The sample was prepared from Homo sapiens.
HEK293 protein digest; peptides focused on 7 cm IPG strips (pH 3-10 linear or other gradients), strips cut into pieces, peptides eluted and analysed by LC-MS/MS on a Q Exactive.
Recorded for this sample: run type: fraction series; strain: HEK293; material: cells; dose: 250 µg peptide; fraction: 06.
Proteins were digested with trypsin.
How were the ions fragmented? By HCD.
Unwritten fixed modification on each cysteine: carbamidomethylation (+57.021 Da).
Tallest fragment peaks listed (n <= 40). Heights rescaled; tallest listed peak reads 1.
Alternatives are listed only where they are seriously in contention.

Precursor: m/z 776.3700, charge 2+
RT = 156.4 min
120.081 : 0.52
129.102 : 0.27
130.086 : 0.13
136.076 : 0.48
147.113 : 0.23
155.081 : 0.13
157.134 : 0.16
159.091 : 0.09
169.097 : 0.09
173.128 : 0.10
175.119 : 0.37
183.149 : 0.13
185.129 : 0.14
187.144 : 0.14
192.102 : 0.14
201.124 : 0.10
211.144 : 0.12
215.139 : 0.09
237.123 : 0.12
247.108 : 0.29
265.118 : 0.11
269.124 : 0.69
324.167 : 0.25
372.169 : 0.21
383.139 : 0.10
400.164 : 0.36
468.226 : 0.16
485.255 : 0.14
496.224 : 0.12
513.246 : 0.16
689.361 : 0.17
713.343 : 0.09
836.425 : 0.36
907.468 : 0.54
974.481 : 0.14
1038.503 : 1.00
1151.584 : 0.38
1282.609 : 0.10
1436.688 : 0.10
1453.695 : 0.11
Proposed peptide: PGNMIMAFSNLAER with an M+1 precursor
Confidence: 0.90
Mods: none
Formula: C66H107N19O20S2
Share of listed intensity explained: 62%
Bond coverage: 9 of 13
Measured neutral mass: 1550.725 Da (M+1 peak)
Ions assigned: y1 (175.12); y6 (689.36); y7 (836.43); y8 (907.47); y9 (1038.50); y10 (1151.58); y13 (1453.70); b2 (155.08); b3 (269.12); b4 (400.16); b5 (513.25); b4-NH3 (383.14); b5-NH3 (496.22); a4 (372.17); a5 (485.26); int LA-CO (157.13); int LA (185.13); imm. F (120.08)